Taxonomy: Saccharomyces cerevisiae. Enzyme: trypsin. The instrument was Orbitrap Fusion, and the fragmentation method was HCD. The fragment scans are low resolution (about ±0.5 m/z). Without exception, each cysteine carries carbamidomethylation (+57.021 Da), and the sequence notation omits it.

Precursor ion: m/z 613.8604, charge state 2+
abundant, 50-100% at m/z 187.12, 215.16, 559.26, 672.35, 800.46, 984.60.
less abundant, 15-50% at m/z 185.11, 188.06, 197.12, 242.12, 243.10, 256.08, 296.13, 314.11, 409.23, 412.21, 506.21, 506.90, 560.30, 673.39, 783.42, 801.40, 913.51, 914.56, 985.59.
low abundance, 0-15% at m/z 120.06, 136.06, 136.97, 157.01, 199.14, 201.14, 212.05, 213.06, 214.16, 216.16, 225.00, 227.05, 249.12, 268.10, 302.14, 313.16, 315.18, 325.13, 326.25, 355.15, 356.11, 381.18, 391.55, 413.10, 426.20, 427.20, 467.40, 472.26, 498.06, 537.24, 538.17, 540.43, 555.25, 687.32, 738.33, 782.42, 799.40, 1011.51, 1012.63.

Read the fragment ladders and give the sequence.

The neutral mass is 1225.706 Da for the 2+ precursor at m/z 613.8604.

For the y series, read from the C-terminus and start from water plus a proton (19.018):
y(n) 185.11: +166.09 = residues left unassigned
y(n) 256.08: +70.97 = A
y(n) 355.15: +99.07 = V
y(n) 412.21: +57.06 = G
y(n) 559.26: +147.05 = F
y(n) 672.35: +113.09 = L/I
y(n) 800.46: +128.11 = K/Q
y(n) 913.51: +113.05 = L/I
y(n) 984.60: +71.09 = A
Last y -> MH+ (whole peptide): 242.11 = a gap, perhaps E + L/I, or K/Q + N

b ladder as read from the N-terminus, with a proton (1.007) as the base:
b2 243.10: +242.09 = a gap, perhaps E + L/I, or K/Q + N
b3 314.11: +71.01 = A
b4 427.20: +113.09 = L/I
b5 555.25: +128.05 = K/Q

Result: [gap 242.09]AL(K/Q)LFGVA[gap 166.09], incomplete where a mass is shown. Each L may be isoleucine.

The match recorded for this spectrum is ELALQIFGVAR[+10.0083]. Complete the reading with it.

Gap 242.09 -> EL (242.127)
Gap 166.09 -> R[+10.0083] (166.109)
Calculated mass 1225.706 Da; observed 1225.706 Da.

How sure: 99%
Annotated peaks:
mz,ion
120.06,F immonium
185.11,y1
215.16,a2
225.00,b2-18
243.10,b2
256.08,y2
296.13,b3-18
314.11,b3
355.15,y3
409.23,b4-18
412.21,y4
413.10,y4 iso1
427.20,b4
537.24,b5-18
555.25,b5
559.26,y5
560.30,y5 iso1
672.35,y6
673.39,y6 iso1
782.42,y7-18
783.42,y7-17
800.46,y7
801.40,y7 iso1
913.51,y8
984.60,y9
985.59,y9 iso1